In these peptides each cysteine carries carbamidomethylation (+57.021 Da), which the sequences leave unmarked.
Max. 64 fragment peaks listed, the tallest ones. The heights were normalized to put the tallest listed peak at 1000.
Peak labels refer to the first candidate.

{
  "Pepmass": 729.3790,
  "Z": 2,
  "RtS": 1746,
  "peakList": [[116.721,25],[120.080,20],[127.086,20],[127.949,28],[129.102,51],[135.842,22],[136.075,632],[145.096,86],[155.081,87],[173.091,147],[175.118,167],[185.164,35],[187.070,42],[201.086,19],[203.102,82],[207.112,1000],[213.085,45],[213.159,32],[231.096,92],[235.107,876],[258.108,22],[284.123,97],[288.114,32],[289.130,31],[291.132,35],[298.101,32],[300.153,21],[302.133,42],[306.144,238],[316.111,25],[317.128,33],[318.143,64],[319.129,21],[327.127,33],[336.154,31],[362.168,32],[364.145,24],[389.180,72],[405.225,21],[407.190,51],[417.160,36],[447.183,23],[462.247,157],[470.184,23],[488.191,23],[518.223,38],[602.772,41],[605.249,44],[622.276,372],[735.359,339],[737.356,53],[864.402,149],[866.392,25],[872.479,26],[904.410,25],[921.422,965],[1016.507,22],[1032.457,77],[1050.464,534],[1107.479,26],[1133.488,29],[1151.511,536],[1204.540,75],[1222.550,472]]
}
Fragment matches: y9 at 872.479 | y1-H2O at 129.102 | b3-H2O at 327.127
Suggested sequence: ESQIQVQVDVAGGK
Conf.: about even, 60%
Other contenders: another sequence or form, about even, 40%
Apparently also in the isolation window: AYATEGEICGVMR [z=2] - y1 at 175.118 | b2 at 235.107 | b3 at 306.144 | y3 at 405.225 | b4 at 407.190 | y4 at 462.247 | y5 at 622.276 | y6 at 735.359 | y7 at 864.402 | y8 at 921.422 | y9 at 1050.464 | b11 at 1151.511 | y11 at 1222.550

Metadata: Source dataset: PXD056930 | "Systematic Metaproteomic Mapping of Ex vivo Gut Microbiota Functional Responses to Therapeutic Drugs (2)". Conditions of this sample: organism: human gut metagenome; material: feces (ex vivo cultured gut microbiota). Digestion protease: trypsin. The mass spectrometer used was Orbitrap Exploris 480, with HCD as the fragmentation method.